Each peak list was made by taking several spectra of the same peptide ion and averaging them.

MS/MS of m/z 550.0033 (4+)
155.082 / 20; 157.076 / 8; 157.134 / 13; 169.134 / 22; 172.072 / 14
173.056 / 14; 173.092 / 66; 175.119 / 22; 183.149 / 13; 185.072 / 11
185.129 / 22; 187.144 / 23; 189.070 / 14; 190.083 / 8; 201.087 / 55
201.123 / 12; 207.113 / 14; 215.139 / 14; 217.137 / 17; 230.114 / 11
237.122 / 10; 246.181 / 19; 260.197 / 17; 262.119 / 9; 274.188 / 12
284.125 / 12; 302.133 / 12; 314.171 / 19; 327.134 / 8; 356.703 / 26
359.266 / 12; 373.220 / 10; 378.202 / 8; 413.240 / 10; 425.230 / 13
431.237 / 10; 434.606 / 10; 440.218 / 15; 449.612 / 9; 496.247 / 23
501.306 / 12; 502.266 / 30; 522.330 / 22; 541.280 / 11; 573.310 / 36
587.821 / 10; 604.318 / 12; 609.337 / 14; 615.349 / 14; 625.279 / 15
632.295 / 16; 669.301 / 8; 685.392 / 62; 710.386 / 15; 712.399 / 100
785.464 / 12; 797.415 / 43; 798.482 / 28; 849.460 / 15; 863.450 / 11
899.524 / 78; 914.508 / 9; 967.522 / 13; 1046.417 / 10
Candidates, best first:
- DGQDCERWNMLHPLETPR, 90%
Monoisotopic mass: 2195.9841 Da | Bonds covered: 8 of 17 | Source protein: Pyruvate dehydrogenase E1 component (aceE, P0AFG8) | Species: Escherichia coli | Order taken from the database: D1-G2, Q3-W8, N9-L11, T16-P17
Peak assignments: 712.399 [y_6], 502.266 [y_4], 356.703 [y_6^2], 175.119 [y_1], 849.460 [y_7], 173.056 [b_2], 615.349 [y_5], 425.230 [y_7^2], 604.318 [y_10^2], 373.220 [y_3]

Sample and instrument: Sampled organism(s): Escherichia coli. The experiment used HCD for fragmentation.